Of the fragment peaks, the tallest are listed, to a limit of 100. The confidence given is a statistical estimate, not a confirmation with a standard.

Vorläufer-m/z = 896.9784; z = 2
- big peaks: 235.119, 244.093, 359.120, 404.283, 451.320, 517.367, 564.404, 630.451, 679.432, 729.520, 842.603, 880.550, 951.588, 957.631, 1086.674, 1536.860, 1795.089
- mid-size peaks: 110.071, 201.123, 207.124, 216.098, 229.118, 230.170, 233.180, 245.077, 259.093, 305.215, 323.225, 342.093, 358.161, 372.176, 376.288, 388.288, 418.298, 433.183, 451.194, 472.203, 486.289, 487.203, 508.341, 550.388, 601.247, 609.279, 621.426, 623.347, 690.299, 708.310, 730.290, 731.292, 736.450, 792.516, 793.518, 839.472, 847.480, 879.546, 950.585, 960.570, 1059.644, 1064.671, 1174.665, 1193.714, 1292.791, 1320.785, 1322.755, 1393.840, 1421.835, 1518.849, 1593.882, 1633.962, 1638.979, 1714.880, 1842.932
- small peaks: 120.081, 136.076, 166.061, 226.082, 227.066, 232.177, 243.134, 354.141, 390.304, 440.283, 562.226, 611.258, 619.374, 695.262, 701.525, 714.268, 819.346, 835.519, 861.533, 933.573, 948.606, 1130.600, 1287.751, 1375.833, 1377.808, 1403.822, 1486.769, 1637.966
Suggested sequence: NEDLEEIASIDLK(+304.21) - confident, 99%
Mods: a TMTpro tag on K13; Elemental formula: C71[13C]7H130N16[15N]2O29; Monoisotopic mass: 1791.9427 Da; Mass error: -0.2 ppm; Explained intensity: 24%; Cleavages seen: 11 of 12; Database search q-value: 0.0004; Protein: Immunoglobulin-binding protein 1 (Igbp1, O08836); Neutral mass: 1791.942 Da
Annotated peaks:
m/z 451.320: y1
m/z 679.432: y3
m/z 564.404: y2
m/z 359.120: b3
m/z 244.093: b2
m/z 950.585: y6
m/z 305.215: cleaved tag
m/z 879.546: y5
m/z 601.247: b5
m/z 472.203: b4
m/z 487.203: internal EDLE
m/z 358.161: internal EDL
m/z 792.516: y4
m/z 372.176: internal LEE
m/z 730.290: b6
m/z 342.093: b3-NH3
m/z 216.098: a2
m/z 861.533: y5-H2O
m/z 226.082: b2-H2O
m/z 227.066: b2-NH3

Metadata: Sample organism: Rattus norvegicus. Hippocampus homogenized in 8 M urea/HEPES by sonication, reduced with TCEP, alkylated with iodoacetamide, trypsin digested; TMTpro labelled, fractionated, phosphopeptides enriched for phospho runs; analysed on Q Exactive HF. Sample details: material: hippocampus; time: young adult (8 weeks old at start); tmt mix: ethanol gavage and water gavage rats; fraction: 7. Protein cleavage by trypsin. Mass spectrometer: Q Exactive HF.